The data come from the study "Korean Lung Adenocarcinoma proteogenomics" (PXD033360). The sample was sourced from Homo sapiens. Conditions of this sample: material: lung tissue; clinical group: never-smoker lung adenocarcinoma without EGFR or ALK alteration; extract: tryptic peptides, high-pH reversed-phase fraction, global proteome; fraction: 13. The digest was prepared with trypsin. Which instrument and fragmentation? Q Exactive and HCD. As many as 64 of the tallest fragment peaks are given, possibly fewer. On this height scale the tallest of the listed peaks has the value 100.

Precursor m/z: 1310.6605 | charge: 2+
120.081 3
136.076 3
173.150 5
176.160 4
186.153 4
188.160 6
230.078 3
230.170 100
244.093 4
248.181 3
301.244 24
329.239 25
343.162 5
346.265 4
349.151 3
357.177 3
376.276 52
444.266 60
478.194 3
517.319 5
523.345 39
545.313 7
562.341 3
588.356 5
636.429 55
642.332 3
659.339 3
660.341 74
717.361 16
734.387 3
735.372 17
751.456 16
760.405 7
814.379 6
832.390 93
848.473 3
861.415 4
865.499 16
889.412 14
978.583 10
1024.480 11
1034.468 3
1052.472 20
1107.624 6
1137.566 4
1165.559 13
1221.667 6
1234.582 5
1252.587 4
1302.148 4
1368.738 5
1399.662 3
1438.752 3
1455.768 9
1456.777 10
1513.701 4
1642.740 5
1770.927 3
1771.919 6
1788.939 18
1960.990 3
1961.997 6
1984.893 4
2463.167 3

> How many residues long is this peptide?
A total of 19 residues.

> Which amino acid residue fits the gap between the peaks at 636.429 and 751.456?
The separation is 115.027, consistent with aspartate (D) at residue mass 115.027.

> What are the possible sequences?
1. [+229.1629]-VDTDGN[+0.9840]GYISFNELNDLFK[+229.1629] (0.99)

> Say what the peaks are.
cleaved tag (230.170), b6 (832.390), b4 (660.341), b2 (444.266), y3 (636.429), y1 (376.276), y2 (523.345), b1 (329.239), a1 (301.244), b8 (1052.472), y13 (1788.939), y5 (865.499), y4 (751.456), b5 (717.361), b7 (889.412), b9 (1165.559), a8 (1024.480), y6 (978.583), y10 13C (1456.777), y10 (1455.768), b3 (545.313), y8 (1221.667), b6-H2O (814.379), y13-NH3 (1771.919), y15 13C (1961.997), y7 (1107.624), b13 (1642.740), LND internal (343.162), a3 (517.319), b10-H2O (1234.582), y9 (1368.738), parent-NH3^2 (1302.148), b10 (1252.587), NE internal (244.093), b16 (1984.893), a9 (1137.566), a7 (861.415), b12 (1513.701), imm F (120.081), b4-H2O (642.332), imm Y (136.076), b8-H2O (1034.468), y13-H2O (1770.927), NEL internal (357.177), y5-NH3 (848.473), SFN internal (349.151), y10-NH3 (1438.752), y15 (1960.990), SFNE internal (478.194), ND internal (230.078), b11 (1399.662)

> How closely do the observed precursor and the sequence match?
Calculation gives m/z 1310.6628, hence an error of -1.7 ppm.

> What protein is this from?
Plastin-2 (LCP1, P13796), residues 21 to 39.

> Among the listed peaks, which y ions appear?
y1, y2, y3, y4, y5, y6, y7, y8, y9, y10, y13 and y15.